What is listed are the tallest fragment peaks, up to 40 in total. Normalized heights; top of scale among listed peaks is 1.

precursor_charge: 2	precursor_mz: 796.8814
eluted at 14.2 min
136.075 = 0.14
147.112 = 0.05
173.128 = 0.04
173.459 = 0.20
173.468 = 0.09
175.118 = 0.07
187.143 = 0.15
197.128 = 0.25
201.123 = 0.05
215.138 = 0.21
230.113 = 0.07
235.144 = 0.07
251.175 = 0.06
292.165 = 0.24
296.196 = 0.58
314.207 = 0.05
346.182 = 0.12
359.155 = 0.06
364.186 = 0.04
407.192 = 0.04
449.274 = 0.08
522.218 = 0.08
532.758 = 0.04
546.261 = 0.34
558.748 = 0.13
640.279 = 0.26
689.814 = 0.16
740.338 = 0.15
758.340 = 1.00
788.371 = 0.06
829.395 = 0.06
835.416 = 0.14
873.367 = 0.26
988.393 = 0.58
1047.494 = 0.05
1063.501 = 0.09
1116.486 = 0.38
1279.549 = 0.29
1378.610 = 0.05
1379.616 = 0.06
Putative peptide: ITVYKDDPDAENGR
Reliability: confident, 99%
Theoretical neutral mass: 1591.7478 Da
Precursor mass error: +0.3 ppm
Share of listed intensity explained: 88%
Cleavages seen: 10 of 13
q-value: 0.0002
Measured neutral mass: 1591.748 Da
Residues the ladder does not order: P8-D9, A10-E11, N12-G13
Assignments: 136.075: imm(Y), 173.128: internal TV-CO, 175.118: y1, 187.143: a2, 197.128: b2-H2O, 201.123: internal TV, 215.138: b2, 292.165: internal YK, 296.196: b3-H2O, 314.207: b3, 346.182: y3, 359.155: internal KDD, 364.186: internal TVY, 407.192: internal YKD, 522.218: internal YKDD, 546.261: y5, 558.748: y10++, 640.279: y11++, 689.814: y12++, 740.338: y13++, 758.340: y7, 788.371: p-NH3++, 835.416: b7, 873.367: y8, 988.393: y9, 1047.494: b9, 1116.486: y10, 1279.549: y11, 1378.610: y12, 1379.616: y12 iso1

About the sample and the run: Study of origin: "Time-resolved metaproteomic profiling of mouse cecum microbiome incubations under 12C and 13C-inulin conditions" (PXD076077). Cecal microbial cells incubated anaerobically at 37 °C in 10-fold diluted Gifu medium with 4 g/l inulin or U-13C-inulin; proteins trypsin-digested; label-free DDA LC-MS/MS on Orbitrap Fusion. Protein digestion was performed with trypsin. Instrument used: Orbitrap Fusion. Fragmentation used: HCD.